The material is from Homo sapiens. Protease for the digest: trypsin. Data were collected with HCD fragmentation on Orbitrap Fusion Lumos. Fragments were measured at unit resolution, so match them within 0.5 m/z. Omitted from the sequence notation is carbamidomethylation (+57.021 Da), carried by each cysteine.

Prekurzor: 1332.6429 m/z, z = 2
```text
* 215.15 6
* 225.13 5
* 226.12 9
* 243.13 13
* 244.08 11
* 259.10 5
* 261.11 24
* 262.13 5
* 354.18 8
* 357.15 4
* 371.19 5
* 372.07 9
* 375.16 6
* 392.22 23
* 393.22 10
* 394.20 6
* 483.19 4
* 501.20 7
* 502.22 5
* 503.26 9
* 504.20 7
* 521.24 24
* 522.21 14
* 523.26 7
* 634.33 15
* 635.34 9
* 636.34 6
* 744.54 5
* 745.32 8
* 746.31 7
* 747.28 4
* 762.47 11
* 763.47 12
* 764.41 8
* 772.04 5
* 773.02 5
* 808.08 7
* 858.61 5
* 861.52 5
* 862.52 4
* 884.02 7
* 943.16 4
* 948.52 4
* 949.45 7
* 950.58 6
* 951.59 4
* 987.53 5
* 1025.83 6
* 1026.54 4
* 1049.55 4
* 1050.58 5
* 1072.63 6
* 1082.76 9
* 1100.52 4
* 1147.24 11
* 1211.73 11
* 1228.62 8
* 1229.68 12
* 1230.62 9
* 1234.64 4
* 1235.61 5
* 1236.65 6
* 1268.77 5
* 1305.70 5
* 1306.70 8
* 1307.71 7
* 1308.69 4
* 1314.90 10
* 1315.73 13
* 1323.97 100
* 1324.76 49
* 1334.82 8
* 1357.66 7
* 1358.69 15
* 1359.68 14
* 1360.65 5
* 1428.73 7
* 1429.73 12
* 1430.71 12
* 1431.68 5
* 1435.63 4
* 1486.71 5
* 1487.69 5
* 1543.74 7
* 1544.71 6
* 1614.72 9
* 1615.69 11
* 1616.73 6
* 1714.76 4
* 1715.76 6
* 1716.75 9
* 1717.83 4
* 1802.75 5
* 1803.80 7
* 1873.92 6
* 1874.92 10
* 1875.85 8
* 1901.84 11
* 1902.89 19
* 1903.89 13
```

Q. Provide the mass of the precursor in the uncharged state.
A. Taking the proton mass 1.00728 off the m/z and then multiplying by 2 gives 2663.271 Da.

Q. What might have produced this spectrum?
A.
* ELEEISERLEEASGATSAQIEMNK (prob. 0.99)

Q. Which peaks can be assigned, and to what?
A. 215.15 a(2) | 225.13 b(2)-H2O | 226.12 b(2)-NH3 | 243.13 b(2) | 261.11 y(2) | 354.18 b(3)-H2O | 372.07 b(3) | 375.16 y(3)-NH3 | 392.22 y(3) | 483.19 b(4)-H2O | 501.20 b(4) | 503.26 y(4)-H2O | 521.24 y(4) | 634.33 y(5) | 745.32 y(6)-NH3 | 762.47 y(6) | 1082.76 y(20)++ | 1147.24 y(21)++ | 1211.73 y(22)++ | 1228.62 b(10) | 1236.65 y(12) | 1323.97 parent-H2O++ | 1357.66 b(11) | 1428.73 b(12) | 1874.92 a(18) | 1902.89 b(18) | 1903.89 b(18) isotope